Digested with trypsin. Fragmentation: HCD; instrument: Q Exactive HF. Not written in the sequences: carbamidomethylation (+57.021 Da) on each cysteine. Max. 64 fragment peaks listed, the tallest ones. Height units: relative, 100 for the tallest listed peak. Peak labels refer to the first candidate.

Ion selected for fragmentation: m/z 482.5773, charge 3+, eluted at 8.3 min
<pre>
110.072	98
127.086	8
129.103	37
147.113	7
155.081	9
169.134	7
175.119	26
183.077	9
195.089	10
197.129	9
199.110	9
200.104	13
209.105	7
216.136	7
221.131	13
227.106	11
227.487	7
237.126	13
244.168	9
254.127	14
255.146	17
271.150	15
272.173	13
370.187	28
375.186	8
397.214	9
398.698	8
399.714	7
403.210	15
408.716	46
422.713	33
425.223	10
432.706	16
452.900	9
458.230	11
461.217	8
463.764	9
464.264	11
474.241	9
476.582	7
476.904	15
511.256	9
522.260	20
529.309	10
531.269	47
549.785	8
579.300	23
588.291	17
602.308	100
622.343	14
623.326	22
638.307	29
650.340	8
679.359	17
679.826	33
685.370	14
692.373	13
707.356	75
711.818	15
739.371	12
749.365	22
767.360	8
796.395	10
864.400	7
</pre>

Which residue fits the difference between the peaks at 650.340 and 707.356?
The spacing comes out at 57.016. That corresponds to glycine (G), residue mass 57.021.

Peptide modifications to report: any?
No, nothing to report.

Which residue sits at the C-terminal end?
R = arginine.

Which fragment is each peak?
110.072: immonium H
127.086: internal PG-CO
155.081: internal PG
175.119: y1
195.089: internal GH
200.104: internal AQ
209.105: internal HA
254.127: b2-NH3
255.146: y2-NH3
271.150: b2
272.173: y2
370.187: y6²⁺
398.698: y7²⁺
403.210: y3
422.713: b9²⁺
425.223: b4
458.230: b10²⁺
476.582: p-H2O³⁺
476.904: p-NH3³⁺
511.256: y10²⁺
522.260: b11²⁺
531.269: y4
579.300: b6
588.291: y12²⁺
602.308: y5
622.343: a7
650.340: b7
707.356: b8
739.371: y6
796.395: y7

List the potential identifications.
#1 NRPGPGAGHAQMPR 99%

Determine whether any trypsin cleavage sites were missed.
Missed sites: 0.